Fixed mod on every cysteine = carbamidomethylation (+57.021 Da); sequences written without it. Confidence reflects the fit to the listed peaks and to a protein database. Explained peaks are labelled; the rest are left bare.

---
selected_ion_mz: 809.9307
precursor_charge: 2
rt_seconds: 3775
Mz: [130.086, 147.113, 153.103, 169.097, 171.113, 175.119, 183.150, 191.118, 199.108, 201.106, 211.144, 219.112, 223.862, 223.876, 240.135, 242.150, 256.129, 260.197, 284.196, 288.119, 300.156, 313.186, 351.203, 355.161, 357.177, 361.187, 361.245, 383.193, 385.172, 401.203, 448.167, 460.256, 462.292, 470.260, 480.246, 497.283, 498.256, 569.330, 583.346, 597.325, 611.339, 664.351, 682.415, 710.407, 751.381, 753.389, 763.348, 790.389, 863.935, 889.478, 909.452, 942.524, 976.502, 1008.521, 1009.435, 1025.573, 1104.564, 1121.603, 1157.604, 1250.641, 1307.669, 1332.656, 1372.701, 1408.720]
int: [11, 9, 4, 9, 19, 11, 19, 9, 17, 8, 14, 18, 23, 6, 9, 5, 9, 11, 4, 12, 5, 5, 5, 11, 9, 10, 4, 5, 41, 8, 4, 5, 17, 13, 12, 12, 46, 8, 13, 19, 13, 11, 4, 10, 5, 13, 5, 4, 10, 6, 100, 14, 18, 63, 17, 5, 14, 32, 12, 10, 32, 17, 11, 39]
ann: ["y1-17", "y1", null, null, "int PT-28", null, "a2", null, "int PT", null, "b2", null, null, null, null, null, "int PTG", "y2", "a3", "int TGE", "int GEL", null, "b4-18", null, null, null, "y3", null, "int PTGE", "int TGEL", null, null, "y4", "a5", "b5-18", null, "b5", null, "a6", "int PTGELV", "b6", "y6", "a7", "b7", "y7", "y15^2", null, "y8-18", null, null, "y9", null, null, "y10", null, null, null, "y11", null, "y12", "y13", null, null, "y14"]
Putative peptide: LPTGELVTGSSDTTLK - 0.99
Molecular formula: C69H119N17O27
Error: +0.4 ppm
Backbone bonds with an ion: 13 of 15
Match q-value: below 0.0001
Source protein: Phospholipase A-2-activating protein (KK1_012329, A0A151TG88)
Residues: 155-170
Neutral mass: 1617.847 Da
Residues whose order the peaks leave open: T8-G9, S11-D12
Likely co-fragmented peptide: ATIPMQSSENALTVR [z=2] - y1 at 175.119, y8 at 889.478, y9 at 976.502, y10 at 1104.564, y12 at 1332.656

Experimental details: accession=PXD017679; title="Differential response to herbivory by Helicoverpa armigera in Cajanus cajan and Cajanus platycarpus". The sample was prepared from Cajanus cajan. Sample conditions: material: leaf. Proteolytic enzyme: trypsin. Note that the instrument was Q Exactive HF.